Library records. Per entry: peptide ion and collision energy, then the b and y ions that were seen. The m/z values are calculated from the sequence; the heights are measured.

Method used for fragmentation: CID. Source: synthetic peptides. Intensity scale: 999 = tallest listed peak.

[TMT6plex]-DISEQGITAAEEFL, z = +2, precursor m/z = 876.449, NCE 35
pico 279.170 intens. 19 y2+,
pico 345.197 intens. 75 b1+,
pico 408.213 intens. 38 y3+,
pico 458.281 intens. 132 b2+,
pico 537.255 intens. 75 y4+,
pico 545.313 intens. 75 b3+,
pico 608.293 intens. 509 y5+,
pico 674.356 intens. 358 b4+,
pico 679.330 intens. 132 y6+,
pico 780.377 intens. 603 y7+,
pico 802.414 intens. 320 b5+,
pico 859.436 intens. 94 b6+,
pico 950.483 intens. 132 y9+,
pico 972.520 intens. 999 b7+,
pico 1073.568 intens. 283 b8+,
pico 1078.542 intens. 132 y10+,
pico 1144.605 intens. 452 b9+,
pico 1207.584 intens. 38 y11+,
pico 1215.642 intens. 377 b10+,
pico 1294.616 intens. 94 y12+,
pico 1344.684 intens. 151 b11+,
pico 1473.727 intens. 94 b12+

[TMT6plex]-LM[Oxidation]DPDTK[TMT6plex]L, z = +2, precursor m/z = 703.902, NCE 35
pico 343.254 intens. 60 b1+,
pico 489.360 intens. 30 y2+,
pico 490.290 intens. 30 b2+,
pico 590.407 intens. 470 y3+,
pico 605.317 intens. 549 b3+,
pico 638.355 intens. 90 b7++,
pico 802.487 intens. 999 y5+,
pico 817.396 intens. 230 b5+,
pico 917.514 intens. 40 y6+,
pico 918.444 intens. 20 b6+,
pico 1064.550 intens. 30 y7+

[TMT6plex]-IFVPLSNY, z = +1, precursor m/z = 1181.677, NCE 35
pico 343.254 intens. 60 b1+,
pico 490.323 intens. 430 b2+,
pico 589.391 intens. 999 b3+,
pico 593.293 intens. 220 y5+,
pico 686.444 intens. 60 b4+,
pico 692.361 intens. 30 y6+,
pico 799.528 intens. 200 b5+,
pico 839.430 intens. 20 y7+,
pico 886.560 intens. 180 b6+,
pico 1000.603 intens. 220 b7+

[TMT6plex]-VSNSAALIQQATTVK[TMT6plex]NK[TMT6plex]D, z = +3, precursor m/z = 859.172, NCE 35
pico 329.239 intens. 143 b1+,
pico 416.271 intens. 57 b2+,
pico 481.805 intens. 114 y4++,
pico 491.303 intens. 100 y2+,
pico 530.314 intens. 114 b3+,
pico 531.340 intens. 86 y5++,
pico 581.863 intens. 114 y6++,
pico 605.346 intens. 300 y3+,
pico 617.346 intens. 185 b4+,
pico 632.387 intens. 257 y7++,
pico 667.906 intens. 171 y8++,
pico 688.383 intens. 342 b5+,
pico 731.935 intens. 271 y9++,
pico 759.420 intens. 927 b6+,
pico 795.964 intens. 314 y10++,
pico 872.504 intens. 828 b7+,
pico 909.048 intens. 243 y12++,
pico 944.567 intens. 271 y13++,
pico 962.604 intens. 571 y4+,
pico 980.086 intens. 185 y14++,
pico 985.588 intens. 999 b8+,
pico 1023.602 intens. 185 y15++,
pico 1043.107 intens. 300 b16++,
pico 1061.672 intens. 285 y5+,
pico 1080.623 intens. 143 y16++,
pico 1113.646 intens. 285 b9+,
pico 1124.139 intens. 842 y17++,
pico 1162.720 intens. 314 y6+,
pico 1241.705 intens. 128 b10+,
pico 1263.767 intens. 385 y7+,
pico 1312.742 intens. 100 b11+,
pico 1334.804 intens. 257 y8+,
pico 1413.790 intens. 43 b12+,
pico 1462.863 intens. 114 y9+,
pico 1514.838 intens. 14 b13+,
pico 1590.922 intens. 100 y10+,
pico 1613.906 intens. 29 b14+,
pico 1704.006 intens. 43 y11+,
pico 1817.090 intens. 14 y12+

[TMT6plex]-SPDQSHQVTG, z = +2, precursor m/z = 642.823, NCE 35
pico 317.202 intens. 20 b1+,
pico 414.255 intens. 10 b2+,
pico 441.219 intens. 70 b6++,
pico 484.725 intens. 20 y9++,
pico 505.249 intens. 999 b7++,
pico 529.282 intens. 110 b3+,
pico 541.273 intens. 190 y5+,
pico 554.783 intens. 709 b8++,
pico 605.307 intens. 370 b9++,
pico 628.305 intens. 70 y6+,
pico 657.341 intens. 30 b4+,
pico 744.373 intens. 40 b5+,
pico 756.363 intens. 40 y7+,
pico 881.431 intens. 120 b6+,
pico 968.443 intens. 10 y9+,
pico 1009.490 intens. 10 b7+

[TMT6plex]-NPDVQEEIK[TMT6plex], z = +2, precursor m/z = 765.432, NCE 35
pico 344.213 intens. 719 b1+,
pico 376.276 intens. 340 y1+,
pico 441.266 intens. 70 b2+,
pico 489.360 intens. 350 y2+,
pico 556.293 intens. 999 b3+,
pico 593.829 intens. 110 y8++,
pico 618.402 intens. 240 y3+,
pico 655.361 intens. 190 b4+,
pico 747.445 intens. 180 y4+,
pico 783.420 intens. 120 b5+,
pico 875.504 intens. 180 y5+,
pico 912.462 intens. 190 b6+,
pico 974.572 intens. 789 y6+,
pico 1041.505 intens. 340 b7+,
pico 1089.599 intens. 50 y7+,
pico 1154.589 intens. 220 b8+,
pico 1186.652 intens. 999 y8+

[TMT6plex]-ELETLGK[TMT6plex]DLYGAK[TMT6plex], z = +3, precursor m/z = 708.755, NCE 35
pico 359.213 intens. 90 b1+,
pico 376.276 intens. 60 y1+,
pico 447.313 intens. 30 y2+,
pico 472.297 intens. 40 b2+,
pico 504.334 intens. 180 y3+,
pico 601.339 intens. 140 b3+,
pico 615.379 intens. 100 b7++,
pico 626.887 intens. 40 y7++,
pico 655.398 intens. 160 y8++,
pico 667.398 intens. 170 y4+,
pico 672.892 intens. 999 b8++,
pico 729.434 intens. 140 b9++,
pico 762.464 intens. 120 y10++,
pico 780.482 intens. 360 y5+,
pico 810.966 intens. 100 b10++,
pico 815.471 intens. 60 b5+,
pico 826.985 intens. 80 y11++,
pico 839.477 intens. 80 b11++,
pico 872.493 intens. 20 b6+,
pico 874.995 intens. 90 b12++,
pico 883.527 intens. 230 y12++,
pico 895.509 intens. 80 y6+,
pico 1309.788 intens. 10 y8+,
pico 1344.777 intens. 10 b8+

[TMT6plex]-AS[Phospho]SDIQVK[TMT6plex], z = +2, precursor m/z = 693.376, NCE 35
pico 301.207 intens. 200 b1+,
pico 358.747 intens. 90 y4++,
pico 376.276 intens. 779 y1+,
pico 416.260 intens. 110 y5++,
pico 468.206 intens. 180 b2+,
pico 475.344 intens. 310 y2+,
pico 543.276 intens. 90 y7++,
pico 555.238 intens. 60 b3+,
pico 603.403 intens. 430 y3+,
pico 670.265 intens. 619 b4+,
pico 716.487 intens. 999 y4+,
pico 783.349 intens. 230 b5+,
pico 831.514 intens. 180 y5+,
pico 911.407 intens. 170 b6+,
pico 918.546 intens. 889 y6+,
pico 1010.476 intens. 240 b7+,
pico 1085.544 intens. 150 y7+

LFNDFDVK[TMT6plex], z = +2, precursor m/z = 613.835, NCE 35
pico 261.160 intens. 110 b2+,
pico 369.223 intens. 20 y4++,
pico 375.203 intens. 90 b3+,
pico 376.276 intens. 999 y1+,
pico 475.344 intens. 380 y2+,
pico 483.758 intens. 160 y6++,
pico 490.230 intens. 220 b4+,
pico 557.293 intens. 80 y7++,
pico 590.371 intens. 639 y3+,
pico 637.298 intens. 170 b5+,
pico 737.440 intens. 370 y4+,
pico 752.325 intens. 170 b6+,
pico 851.393 intens. 320 b7+,
pico 852.466 intens. 290 y5+,
pico 966.509 intens. 290 y6+

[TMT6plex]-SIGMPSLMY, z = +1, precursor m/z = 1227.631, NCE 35
pico 430.286 intens. 90 b2+,
pico 487.308 intens. 250 b3+,
pico 610.291 intens. 50 y5+,
pico 618.348 intens. 579 b4+,
pico 715.401 intens. 30 b5+,
pico 741.331 intens. 20 y6+,
pico 802.433 intens. 180 b6+,
pico 911.437 intens. 20 y8+,
pico 915.517 intens. 440 b7+,
pico 1046.558 intens. 999 b8+

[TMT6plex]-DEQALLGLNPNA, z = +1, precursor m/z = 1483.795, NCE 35
pico 474.240 intens. 136 b2+,
pico 602.298 intens. 363 b3+,
pico 673.335 intens. 530 b4+,
pico 698.383 intens. 15 y7+,
pico 786.419 intens. 908 b5+,
pico 882.504 intens. 61 y9+,
pico 899.504 intens. 954 b6+,
pico 956.525 intens. 772 b7+,
pico 1069.609 intens. 636 b8+,
pico 1139.605 intens. 106 y11+,
pico 1183.652 intens. 999 b9+,
pico 1280.705 intens. 30 b10+,
pico 1394.748 intens. 15 b11+

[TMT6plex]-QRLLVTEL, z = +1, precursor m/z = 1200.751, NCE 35
pico 358.229 intens. 40 b1+,
pico 514.330 intens. 110 b2+,
pico 627.414 intens. 40 b3+,
pico 740.498 intens. 80 b4+,
pico 839.566 intens. 110 b5+,
pico 843.530 intens. 70 y7+,
pico 940.614 intens. 100 b6+,
pico 1069.657 intens. 999 b7+

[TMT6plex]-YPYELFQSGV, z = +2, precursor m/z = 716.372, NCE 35
pico 262.140 intens. 171 y3+,
pico 390.198 intens. 285 y4+,
pico 393.234 intens. 257 b1+,
pico 537.267 intens. 371 y5+,
pico 650.351 intens. 685 y6+,
pico 653.350 intens. 143 b3+,
pico 779.393 intens. 86 y7+,
pico 782.392 intens. 342 b4+,
pico 895.476 intens. 999 b5+,
pico 1039.510 intens. 228 y9+,
pico 1042.545 intens. 742 b6+,
pico 1170.603 intens. 628 b7+

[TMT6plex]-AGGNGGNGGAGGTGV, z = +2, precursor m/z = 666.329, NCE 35
pico 276.155 intens. 182 y3+,
pico 301.207 intens. 91 b1+,
pico 333.177 intens. 91 y4+,
pico 390.198 intens. 303 y5+,
pico 415.250 intens. 61 b3+,
pico 461.235 intens. 151 y6+,
pico 518.257 intens. 151 y7+,
pico 529.293 intens. 363 b4+,
pico 575.278 intens. 454 y8+,
pico 586.315 intens. 212 b5+,
pico 643.336 intens. 484 b6+,
pico 689.321 intens. 91 y9+,
pico 746.343 intens. 30 y10+,
pico 757.379 intens. 393 b7+,
pico 803.364 intens. 121 y11+,
pico 814.401 intens. 212 b8+,
pico 871.422 intens. 242 b9+,
pico 942.459 intens. 999 b10+,
pico 999.481 intens. 272 b11+,
pico 1031.450 intens. 61 y14+,
pico 1056.502 intens. 272 b12+,
pico 1157.550 intens. 61 b13+